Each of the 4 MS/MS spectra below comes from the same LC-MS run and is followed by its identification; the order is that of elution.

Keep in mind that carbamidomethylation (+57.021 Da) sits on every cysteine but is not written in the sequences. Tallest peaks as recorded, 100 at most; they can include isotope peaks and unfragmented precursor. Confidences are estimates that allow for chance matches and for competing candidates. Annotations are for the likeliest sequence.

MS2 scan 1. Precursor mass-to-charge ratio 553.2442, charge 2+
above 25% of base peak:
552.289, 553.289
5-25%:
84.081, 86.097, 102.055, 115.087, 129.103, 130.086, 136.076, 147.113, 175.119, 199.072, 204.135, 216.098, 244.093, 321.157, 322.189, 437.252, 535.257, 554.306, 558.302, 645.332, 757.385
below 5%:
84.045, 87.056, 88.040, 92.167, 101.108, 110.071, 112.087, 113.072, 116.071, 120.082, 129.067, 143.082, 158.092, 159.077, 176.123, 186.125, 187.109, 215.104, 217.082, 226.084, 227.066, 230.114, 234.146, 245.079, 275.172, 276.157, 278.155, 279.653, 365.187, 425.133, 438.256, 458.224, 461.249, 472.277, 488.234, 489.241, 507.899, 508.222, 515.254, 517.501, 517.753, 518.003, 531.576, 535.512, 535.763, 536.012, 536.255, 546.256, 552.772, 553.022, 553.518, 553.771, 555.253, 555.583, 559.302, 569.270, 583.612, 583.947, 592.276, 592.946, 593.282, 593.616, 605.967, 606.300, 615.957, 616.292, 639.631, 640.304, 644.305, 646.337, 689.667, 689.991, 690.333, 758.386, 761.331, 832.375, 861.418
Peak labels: {"175.119": "y1", "461.249": "y4", "558.302": "y5", "279.653": "y5^2+", "645.332": "y6", "861.418": "y8", "245.079": "b2", "158.092": "y1-NH3", "227.066": "b2-H2O", "102.055": "a1", "217.082": "a2", "84.045": "E-H2O immonium", "88.040": "D immonium", "112.087": "R-NH3 immonium", "176.123": "y1 13C", "559.302": "y5 13C", "646.337": "y6 13C"}
Suggested sequence: EDSESPGTQR (0.99)
Chemical formula: C42H68N14O21 | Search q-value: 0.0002 | Precursor neutral mass: 1104.474 Da

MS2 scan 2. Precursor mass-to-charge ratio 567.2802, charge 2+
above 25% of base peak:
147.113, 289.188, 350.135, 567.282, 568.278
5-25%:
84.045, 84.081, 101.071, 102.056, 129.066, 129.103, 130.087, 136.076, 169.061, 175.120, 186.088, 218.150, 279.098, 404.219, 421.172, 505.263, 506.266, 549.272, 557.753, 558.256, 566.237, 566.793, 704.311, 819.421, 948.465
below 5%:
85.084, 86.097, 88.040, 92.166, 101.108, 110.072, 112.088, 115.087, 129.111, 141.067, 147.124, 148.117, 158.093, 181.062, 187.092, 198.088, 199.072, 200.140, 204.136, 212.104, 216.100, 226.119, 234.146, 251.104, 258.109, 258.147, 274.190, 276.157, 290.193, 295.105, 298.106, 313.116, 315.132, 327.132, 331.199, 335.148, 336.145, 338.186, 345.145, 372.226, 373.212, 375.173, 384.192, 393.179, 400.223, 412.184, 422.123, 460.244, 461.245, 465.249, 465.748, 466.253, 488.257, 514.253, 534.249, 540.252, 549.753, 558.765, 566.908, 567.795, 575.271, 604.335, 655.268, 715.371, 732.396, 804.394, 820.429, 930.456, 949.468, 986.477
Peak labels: {"147.113": "y1", "234.146": "y2", "505.263": "y5", "604.335": "y6", "732.396": "y7", "819.421": "y8", "948.465": "y9", "186.088": "b2", "315.132": "b3", "129.103": "y1-H2O", "130.087": "y1-NH3", "715.371": "y7-NH3", "930.456": "y9-H2O", "169.061": "b2-NH3", "298.106": "b3-NH3", "158.093": "a2", "558.765": "p-NH3^2+", "84.045": "E-H2O immonium", "84.081": "K-NH3 immonium", "101.071": "Q immonium", "101.108": "K immonium", "102.056": "E immonium", "85.084": "K-NH3 immonium 13C", "148.117": "y1 13C", "187.092": "b2 13C", "506.266": "y5 13C", "820.429": "y8 13C", "949.468": "y9 13C"}
Suggested sequence: GQESQVPSSSK (0.99)
Chemical formula: C45H76N14O20 | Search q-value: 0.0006 | Precursor neutral mass: 1132.546 Da

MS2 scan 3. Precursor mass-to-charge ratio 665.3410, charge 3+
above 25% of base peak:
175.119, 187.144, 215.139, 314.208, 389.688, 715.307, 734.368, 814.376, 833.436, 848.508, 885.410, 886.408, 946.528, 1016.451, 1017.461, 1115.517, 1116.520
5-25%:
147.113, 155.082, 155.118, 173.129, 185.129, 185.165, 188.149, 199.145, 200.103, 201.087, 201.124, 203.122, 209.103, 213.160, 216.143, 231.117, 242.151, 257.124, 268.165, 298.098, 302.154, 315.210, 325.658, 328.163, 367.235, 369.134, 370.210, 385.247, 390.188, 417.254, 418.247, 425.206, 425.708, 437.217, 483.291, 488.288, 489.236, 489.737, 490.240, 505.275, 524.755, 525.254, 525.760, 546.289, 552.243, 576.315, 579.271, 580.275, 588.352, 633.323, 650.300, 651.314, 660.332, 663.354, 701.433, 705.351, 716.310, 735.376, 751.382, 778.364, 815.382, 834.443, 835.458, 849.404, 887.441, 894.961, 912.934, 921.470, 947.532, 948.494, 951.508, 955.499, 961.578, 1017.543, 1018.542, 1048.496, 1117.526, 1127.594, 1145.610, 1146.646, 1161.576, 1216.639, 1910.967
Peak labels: {"175.119": "y1", "417.254": "y3", "546.289": "y4", "633.323": "y5", "734.368": "y6", "833.436": "y7", "946.528": "y8", "1017.543": "y9", "1145.610": "y10", "1216.639": "y11", "298.098": "b2", "369.134": "b3", "579.271": "b5", "650.300": "b6", "325.658": "b6^2+", "778.364": "b7", "389.688": "b7^2+", "849.404": "b8", "425.206": "b8^2+", "489.236": "b9^2+", "1048.496": "b10", "524.755": "b10^2+", "1161.576": "b11", "1127.594": "y10-H2O", "328.163": "int. QAQ", "385.247": "int. ALVT", "390.188": "b7^2+ 13C", "425.708": "b8^2+ 13C", "489.737": "b9^2+ 13C", "490.240": "b9^2+ 13C2", "525.254": "b10^2+ 13C", "525.760": "b10^2+ 13C2", "580.275": "b5 13C", "735.376": "y6 13C", "834.443": "y7 13C", "947.532": "y8 13C", "1018.542": "y9 13C"}
Suggested sequence: CHAPLAQAQALVTSELER (0.99)
Chemical formula: C84H140N26O28S | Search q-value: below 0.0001 | Precursor neutral mass: 1993.001 Da
Further peaks fit a co-eluting peptide: TLVMAVYDFDR, charge 2, m/z 665.33; its peaks: b2 215.139, b3 314.208, y3 437.217, y4 552.243, y5 715.307, y6 814.376, y7 885.410, y8 1016.451, y9 1115.517

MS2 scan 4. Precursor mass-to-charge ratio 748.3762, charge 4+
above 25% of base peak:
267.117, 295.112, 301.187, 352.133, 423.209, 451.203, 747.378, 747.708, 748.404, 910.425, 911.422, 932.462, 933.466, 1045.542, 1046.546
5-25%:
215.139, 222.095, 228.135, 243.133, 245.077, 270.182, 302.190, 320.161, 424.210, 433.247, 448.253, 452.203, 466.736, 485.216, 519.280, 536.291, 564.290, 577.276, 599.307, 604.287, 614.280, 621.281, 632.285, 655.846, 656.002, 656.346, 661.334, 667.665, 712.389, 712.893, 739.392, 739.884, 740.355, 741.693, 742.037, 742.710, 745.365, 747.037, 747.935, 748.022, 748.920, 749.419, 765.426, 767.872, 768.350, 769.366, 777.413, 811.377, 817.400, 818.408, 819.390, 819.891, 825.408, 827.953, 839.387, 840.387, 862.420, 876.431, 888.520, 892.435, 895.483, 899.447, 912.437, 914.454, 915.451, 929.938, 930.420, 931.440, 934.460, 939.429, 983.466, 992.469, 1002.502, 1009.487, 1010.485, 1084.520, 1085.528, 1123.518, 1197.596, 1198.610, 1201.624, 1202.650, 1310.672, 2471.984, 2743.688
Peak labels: {"983.466": "y8", "1084.520": "y9", "1197.596": "y10", "599.307": "y10^2+", "1310.672": "y11", "655.846": "y11^2+", "712.389": "y12^2+", "661.334": "y17^3+", "621.281": "b6", "768.350": "b7", "839.387": "b8", "910.425": "b9", "1009.487": "b10", "1123.518": "b11", "825.408": "y14-NH3^2+", "992.469": "b10-NH3", "740.355": "a7", "656.346": "y11^2+ 13C", "712.893": "y12^2+ 13C", "840.387": "b8 13C", "911.422": "b9 13C", "1010.485": "b10 13C", "1085.528": "y9 13C"}
Suggested sequence: [-17.0265]-QFAGPHFAAVNSNNEIIITDFHNHSVK (0.90)
Chemical formula: C135H196N38O40 | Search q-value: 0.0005 | Precursor neutral mass: 2989.476 Da

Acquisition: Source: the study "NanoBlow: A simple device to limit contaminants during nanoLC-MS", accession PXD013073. The sample is from Mus musculus. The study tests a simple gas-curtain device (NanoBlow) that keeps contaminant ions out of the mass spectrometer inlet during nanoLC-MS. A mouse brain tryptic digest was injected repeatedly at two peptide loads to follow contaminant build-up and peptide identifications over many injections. Sample details: material: brain tryptic digest; dose: 100 ng peptide injected. Proteolysis was carried out with trypsin. The instrument in this experiment was Q Exactive; ions were fragmented by HCD.